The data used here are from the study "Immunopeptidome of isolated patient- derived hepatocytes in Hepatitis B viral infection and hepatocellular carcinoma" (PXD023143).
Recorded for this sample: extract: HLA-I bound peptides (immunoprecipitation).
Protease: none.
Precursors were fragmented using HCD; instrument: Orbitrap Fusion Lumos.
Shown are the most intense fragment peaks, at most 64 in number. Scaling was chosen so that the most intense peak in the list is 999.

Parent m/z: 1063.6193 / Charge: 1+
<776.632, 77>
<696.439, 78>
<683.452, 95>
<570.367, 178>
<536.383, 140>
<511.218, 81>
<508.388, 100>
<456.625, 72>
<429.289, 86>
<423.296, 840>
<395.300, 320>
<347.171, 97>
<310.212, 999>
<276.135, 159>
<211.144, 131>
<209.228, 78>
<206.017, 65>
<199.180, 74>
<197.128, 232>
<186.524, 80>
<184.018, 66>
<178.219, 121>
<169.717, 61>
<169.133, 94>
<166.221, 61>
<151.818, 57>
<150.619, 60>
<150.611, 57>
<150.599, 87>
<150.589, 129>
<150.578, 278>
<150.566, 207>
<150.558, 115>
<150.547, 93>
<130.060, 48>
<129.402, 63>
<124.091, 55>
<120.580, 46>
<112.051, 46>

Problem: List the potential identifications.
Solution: IPVLIFQAY, confident, 98%

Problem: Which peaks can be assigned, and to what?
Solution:
211.14,b2
310.21,b3
347.17,internal FQA
395.30,a4
423.30,b4
508.39,a5
511.22,y4-NH3
536.38,b5
570.37,internal PVLIF
683.45,b6

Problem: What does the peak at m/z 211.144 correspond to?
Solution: m/z 211.144 represents b2, namely the first 2 residues (IP), charge 1+.

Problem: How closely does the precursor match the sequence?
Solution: The error is +0.6 ppm, given a calculated m/z of 1063.6186.

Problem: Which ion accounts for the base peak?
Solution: m/z 310.212 is b3: the first 3 residues (IPV), charge 1+.

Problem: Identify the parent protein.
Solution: Interferon-induced transmembrane protein 3 (IFITM3, Q01628), residues 124 to 132.